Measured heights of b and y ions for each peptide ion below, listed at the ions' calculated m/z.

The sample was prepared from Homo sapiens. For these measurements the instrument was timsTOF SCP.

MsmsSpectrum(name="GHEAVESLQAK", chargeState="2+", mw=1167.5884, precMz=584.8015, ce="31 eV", peaks=[(324.130,100,"b3"),(346.208,75,"y3"),(395.167,70,"b4"),(546.325,73,"y5"),(675.367,40,"y6"),(710.310,85,"b7"),(845.473,34,"y8"),(974.515,46,"y9"),(1022.490,56,"b10")])

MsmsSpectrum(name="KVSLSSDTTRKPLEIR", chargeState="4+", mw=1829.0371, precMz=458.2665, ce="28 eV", peaks=[(288.203,37,"y2"),(417.246,31,"y3"),(428.287,42,"b4"),(456.293,38,"y7++"),(530.330,31,"y4"),(557.341,62,"y9++"),(614.854,68,"y10++"),(627.382,27,"y5"),(701.886,69,"y12++"),(758.428,45,"y13++"),(801.944,100,"y14++"),(1300.722,5,"b12")])

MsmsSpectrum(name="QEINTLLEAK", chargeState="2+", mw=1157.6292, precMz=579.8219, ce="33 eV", peaks=[(460.277,100,"y4"),(573.361,58,"y5"),(674.408,32,"y6"),(788.451,66,"y7"),(901.535,78,"y8"),(1030.578,69,"y9")])

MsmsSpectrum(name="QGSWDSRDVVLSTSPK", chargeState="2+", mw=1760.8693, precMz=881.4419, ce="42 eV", peaks=[(244.166,100,"y2"),(331.198,57,"y3"),(519.277,91,"y5"),(574.226,26,"b5"),(731.430,21,"y7"),(1031.454,48,"b9")])

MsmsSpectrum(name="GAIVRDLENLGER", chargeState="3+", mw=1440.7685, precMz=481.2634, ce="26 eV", peaks=[(361.183,23,"y3"),(474.267,60,"y4"),(551.286,100,"y9++"),(588.310,78,"y5"),(600.820,73,"y10++"),(612.346,57,"b6"),(657.362,89,"y11++"),(725.430,56,"b7"),(854.473,56,"b8")])

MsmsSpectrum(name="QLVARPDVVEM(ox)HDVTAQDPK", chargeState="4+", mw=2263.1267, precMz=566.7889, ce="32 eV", peaks=[(244.166,55,"y2"),(359.193,41,"y3"),(440.256,45,"b8++"),(487.251,58,"y4"),(505.749,100,"y9++"),(558.288,54,"y5"),(659.336,50,"y6"),(758.404,67,"y7"),(780.436,41,"b7"),(873.431,92,"y8"),(1010.490,7,"y9")])

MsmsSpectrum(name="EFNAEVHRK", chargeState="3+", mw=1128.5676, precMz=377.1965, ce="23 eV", peaks=[(334.696,65,"y5++"),(370.214,100,"y6++"),(427.236,68,"y7++"),(440.273,68,"y3"),(539.341,97,"y4"),(668.384,60,"y5"),(739.421,23,"y6")])

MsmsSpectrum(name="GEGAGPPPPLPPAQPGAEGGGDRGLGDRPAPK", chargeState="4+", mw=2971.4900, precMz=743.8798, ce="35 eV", peaks=[(244.093,2,"b3"),(315.130,19,"b4"),(372.151,19,"b5"),(469.204,15,"b6"),(533.809,19,"y10++"),(566.257,16,"b7"),(568.357,17,"y5"),(648.344,17,"y13++"),(663.310,35,"b8"),(676.855,22,"y14++"),(683.383,11,"y6"),(740.405,14,"y7"),(741.376,18,"y15++"),(760.362,10,"b9"),(776.895,17,"y16++"),(805.406,21,"y17++"),(853.932,97,"y18++"),(873.446,100,"b10"),(910.510,16,"y9"),(917.961,18,"y19++"),(953.480,20,"y20++"),(970.499,22,"b11"),(1002.006,19,"y21++"),(1050.533,18,"y22++"),(1138.589,18,"b13"),(1145.564,11,"b26++"),(1155.601,14,"y24++"),(1204.127,18,"y25++"),(1238.660,9,"y12"),(1266.648,9,"b14")])